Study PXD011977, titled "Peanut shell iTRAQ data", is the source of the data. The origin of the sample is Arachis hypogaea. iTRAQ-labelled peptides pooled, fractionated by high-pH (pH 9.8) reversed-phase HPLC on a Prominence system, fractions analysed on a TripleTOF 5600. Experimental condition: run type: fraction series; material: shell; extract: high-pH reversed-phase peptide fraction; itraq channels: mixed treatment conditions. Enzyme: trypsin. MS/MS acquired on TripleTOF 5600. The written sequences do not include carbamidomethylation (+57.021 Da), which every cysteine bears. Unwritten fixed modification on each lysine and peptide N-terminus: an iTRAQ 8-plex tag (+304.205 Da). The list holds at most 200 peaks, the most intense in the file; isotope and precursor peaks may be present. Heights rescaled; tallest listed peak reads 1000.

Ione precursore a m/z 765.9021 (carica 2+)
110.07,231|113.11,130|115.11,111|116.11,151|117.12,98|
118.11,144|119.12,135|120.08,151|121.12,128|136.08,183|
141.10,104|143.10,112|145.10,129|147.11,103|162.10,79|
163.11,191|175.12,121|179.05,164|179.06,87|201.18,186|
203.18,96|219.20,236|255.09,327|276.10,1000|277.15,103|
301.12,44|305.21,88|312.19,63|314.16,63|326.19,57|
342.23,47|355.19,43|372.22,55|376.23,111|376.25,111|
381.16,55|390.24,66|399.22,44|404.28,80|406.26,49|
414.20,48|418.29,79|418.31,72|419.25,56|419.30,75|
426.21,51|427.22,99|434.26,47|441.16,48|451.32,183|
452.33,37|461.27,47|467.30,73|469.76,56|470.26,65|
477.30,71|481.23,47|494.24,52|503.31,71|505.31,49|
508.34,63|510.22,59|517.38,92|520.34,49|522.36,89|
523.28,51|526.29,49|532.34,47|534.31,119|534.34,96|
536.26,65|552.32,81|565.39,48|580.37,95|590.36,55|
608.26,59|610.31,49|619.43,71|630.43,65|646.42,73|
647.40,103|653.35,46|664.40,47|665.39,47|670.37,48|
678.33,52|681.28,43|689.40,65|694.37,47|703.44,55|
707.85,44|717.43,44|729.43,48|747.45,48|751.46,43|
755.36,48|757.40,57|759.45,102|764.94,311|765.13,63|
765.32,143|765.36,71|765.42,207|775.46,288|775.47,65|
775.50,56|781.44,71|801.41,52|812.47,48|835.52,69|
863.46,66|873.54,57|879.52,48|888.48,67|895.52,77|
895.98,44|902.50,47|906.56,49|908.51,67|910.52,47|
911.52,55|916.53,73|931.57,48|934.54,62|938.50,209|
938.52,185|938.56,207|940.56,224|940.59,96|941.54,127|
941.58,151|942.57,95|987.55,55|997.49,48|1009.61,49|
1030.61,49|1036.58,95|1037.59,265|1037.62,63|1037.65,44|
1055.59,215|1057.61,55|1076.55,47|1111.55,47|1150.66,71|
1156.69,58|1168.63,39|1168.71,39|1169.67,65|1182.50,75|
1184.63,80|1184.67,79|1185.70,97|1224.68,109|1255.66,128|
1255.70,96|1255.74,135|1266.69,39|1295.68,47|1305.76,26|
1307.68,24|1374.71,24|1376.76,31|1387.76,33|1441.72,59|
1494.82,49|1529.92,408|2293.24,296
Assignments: y1 +C = 179.05; y2 +P = 276.10; y8 = 997.49; b1 +A = 376.25; b2 +T = 477.30; b3 +G = 534.31; b4 +I = 647.40; b5 +Q = 775.46; b6 +Y = 938.52; b7 +V = 1037.59; b8 +F = 1184.67; b9 +A = 1255.70; imm(Y) = 136.08; reporter ion = 113.11; reporter ion = 115.11; reporter ion = 116.11; reporter ion = 117.12; reporter ion = 118.11; reporter ion = 119.12; reporter ion = 121.12
Leading candidate: ATGIQYVFAPC
Match confidence: firm
PTMs: only the fixed ones
Formula: C63[13C]7H107N16[15N]O19S
Mass error: +2.7 ppm
Intensity explained: 23%
Neutral mass: 1529.790 Da
Termini: one end was not made by the enzyme